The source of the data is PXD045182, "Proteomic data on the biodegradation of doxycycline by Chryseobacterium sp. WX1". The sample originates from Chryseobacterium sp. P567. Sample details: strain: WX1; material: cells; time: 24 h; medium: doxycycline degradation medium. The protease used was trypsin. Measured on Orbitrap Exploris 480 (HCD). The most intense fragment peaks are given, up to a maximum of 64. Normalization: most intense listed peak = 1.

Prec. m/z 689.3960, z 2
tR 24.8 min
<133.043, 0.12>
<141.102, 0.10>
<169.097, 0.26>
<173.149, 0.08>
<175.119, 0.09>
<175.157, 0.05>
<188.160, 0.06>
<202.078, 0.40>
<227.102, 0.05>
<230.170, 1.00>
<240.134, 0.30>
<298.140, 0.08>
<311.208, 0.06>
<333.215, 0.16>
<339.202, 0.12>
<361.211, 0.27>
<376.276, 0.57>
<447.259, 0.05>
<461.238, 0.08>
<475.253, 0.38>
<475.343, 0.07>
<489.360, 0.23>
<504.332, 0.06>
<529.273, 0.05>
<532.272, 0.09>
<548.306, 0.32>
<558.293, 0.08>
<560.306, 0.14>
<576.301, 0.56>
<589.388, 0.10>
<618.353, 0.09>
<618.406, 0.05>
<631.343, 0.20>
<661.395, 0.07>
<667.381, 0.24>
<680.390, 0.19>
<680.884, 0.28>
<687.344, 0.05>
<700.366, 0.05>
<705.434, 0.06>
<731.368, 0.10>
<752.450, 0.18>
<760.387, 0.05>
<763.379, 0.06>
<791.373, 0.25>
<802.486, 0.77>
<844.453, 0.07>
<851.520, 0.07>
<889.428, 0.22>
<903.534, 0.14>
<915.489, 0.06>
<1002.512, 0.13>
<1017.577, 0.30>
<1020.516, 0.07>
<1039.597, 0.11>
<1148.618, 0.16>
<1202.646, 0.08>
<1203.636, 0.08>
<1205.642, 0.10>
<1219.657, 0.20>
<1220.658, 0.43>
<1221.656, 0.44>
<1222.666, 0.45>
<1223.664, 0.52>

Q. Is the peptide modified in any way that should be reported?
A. Yes. What should be reported: a TMT 6/10/11-plex tag on the N-terminus and a TMT 6/10/11-plex tag on K8.

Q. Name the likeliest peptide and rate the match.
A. (tmt)-MNTPSELK(tmt)
Chance of being right: 99%
Competing matches: none found

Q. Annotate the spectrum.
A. 230.170 [cleaved tag]; 333.215 [a1]; 361.211 [b1]; 376.276 [y1]; 447.259 [a2]; 475.253 [b2]; 489.360 [y2]; 548.306 [a3]; 558.293 [b3-H2O]; 576.301 [b3]; 618.406 [y3]; 680.390 [p-H2O^2+]; 680.884 [p-NH3^2+]; 705.434 [y4]; 760.387 [b5]; 802.486 [y5]; 889.428 [b6]; 903.534 [y6]; 1002.512 [b7]; 1017.577 [y7]